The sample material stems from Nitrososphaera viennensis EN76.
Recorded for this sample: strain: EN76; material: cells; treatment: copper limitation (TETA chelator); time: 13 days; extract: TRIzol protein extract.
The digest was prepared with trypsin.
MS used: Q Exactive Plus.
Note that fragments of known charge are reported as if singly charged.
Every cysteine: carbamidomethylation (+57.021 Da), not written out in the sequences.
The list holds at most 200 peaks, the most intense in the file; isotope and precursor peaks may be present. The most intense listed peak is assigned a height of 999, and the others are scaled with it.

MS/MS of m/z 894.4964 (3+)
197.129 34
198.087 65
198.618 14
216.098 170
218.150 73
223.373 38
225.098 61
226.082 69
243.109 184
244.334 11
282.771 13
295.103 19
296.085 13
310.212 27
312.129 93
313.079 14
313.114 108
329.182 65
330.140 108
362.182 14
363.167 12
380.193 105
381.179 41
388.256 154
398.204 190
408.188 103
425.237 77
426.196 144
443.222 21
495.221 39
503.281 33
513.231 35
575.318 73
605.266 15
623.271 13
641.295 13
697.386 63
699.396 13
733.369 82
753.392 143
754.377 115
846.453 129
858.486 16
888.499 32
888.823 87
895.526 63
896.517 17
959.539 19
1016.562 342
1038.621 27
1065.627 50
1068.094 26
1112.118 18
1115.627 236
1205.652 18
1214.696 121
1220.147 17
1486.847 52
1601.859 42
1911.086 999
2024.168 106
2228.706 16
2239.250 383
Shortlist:
1. QNSISQIPVLDGSKVVGILTEDGLAK (99%)
Bond coverage: 16 of 25
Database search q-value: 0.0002
Source protein: Putative transcriptional regulator, XRE family (NVIE_0541, A0A060HGL8)
Organism: Nitrososphaera viennensis
Residues the ladder does not order: Q1-N2, S5-Q6, P8-L10, G12-K14, T20-E21, G23-L24, A25-K26
Annotation: 197.129 (internal PV) | 198.087 (internal SQ-H2O) | 216.098 (internal SQ) | 218.150 (y2) | 225.098 (b2-H2O) | 226.082 (b2-NH3) | 243.109 (b2) | 310.212 (internal IPV) | 312.129 (b3-H2O) | 313.114 (b3-NH3) | 329.182 (internal ISQ) | 330.140 (b3) | 388.256 (y4) | 425.237 (internal PVLD) | 426.196 (b4-NH3) | 443.222 (b4) | 503.281 (y5) | 513.231 (b5-NH3) | 641.295 (b6-NH3) | 733.369 (y7) | 753.392 (b7-H2O) | 754.377 (b7-NH3) | 846.453 (y8) | 888.499 (precursor-H2O+++) | 888.823 (precursor-NH3+++) | 959.539 (y9) | 1016.562 (y10) | 1068.094 (y21-NH3++) | 1115.627 (y11) | 1214.696 (y12) | 1486.847 (y15) | 1601.859 (y16) | 1911.086 (y19) | 2024.168 (y20) | 2239.250 (y22)